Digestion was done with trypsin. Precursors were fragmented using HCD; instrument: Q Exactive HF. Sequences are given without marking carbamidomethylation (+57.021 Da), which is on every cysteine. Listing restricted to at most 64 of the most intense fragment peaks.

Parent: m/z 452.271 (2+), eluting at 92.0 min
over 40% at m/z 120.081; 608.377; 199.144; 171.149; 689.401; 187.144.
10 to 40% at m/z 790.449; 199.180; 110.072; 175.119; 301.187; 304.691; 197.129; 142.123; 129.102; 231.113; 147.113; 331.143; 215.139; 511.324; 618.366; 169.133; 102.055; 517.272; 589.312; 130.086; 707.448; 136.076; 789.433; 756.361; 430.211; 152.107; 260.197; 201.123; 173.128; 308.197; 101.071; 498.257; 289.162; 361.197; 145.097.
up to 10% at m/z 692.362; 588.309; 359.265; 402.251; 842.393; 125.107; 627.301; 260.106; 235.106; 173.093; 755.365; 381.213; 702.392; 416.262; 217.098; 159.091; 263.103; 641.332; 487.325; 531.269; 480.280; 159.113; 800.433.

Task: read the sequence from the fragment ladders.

Precursor m/z = 452.271, charge = 2+, neutral mass = 902.527 Da.

We read the y series from the C-terminus, starting from water plus a proton (19.018):
y1 147.113: +128.095 = K
y2 260.197: +113.084 = L/I
y3 359.265: +99.068 = V
y4 487.325: +128.060 = Q
y5 618.366: +131.041 = M
y6 689.401: +71.035 = A
y7 790.449: +101.048 = T
Step from the final y ion to the whole peptide (MH+): 113.09 = L/I

Peptide matched to the spectrum: LTAMQVLK, computed mass 902.526 Da. The steps do not tell L from I, so the letters chosen there are not shown by the ladders.

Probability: 99%
What each peak is: y1 = 147.113, y2 = 260.197, y3 = 359.265, y4 = 487.325, y5 = 618.366, y6 = 689.401, y7 = 790.449, b2 = 215.139, y1-H2O = 129.102, y1-NH3 = 130.086, b2-H2O = 197.129, a2 = 187.144, int AMQ = 331.143, int AMQV = 430.211, immonium Q = 101.071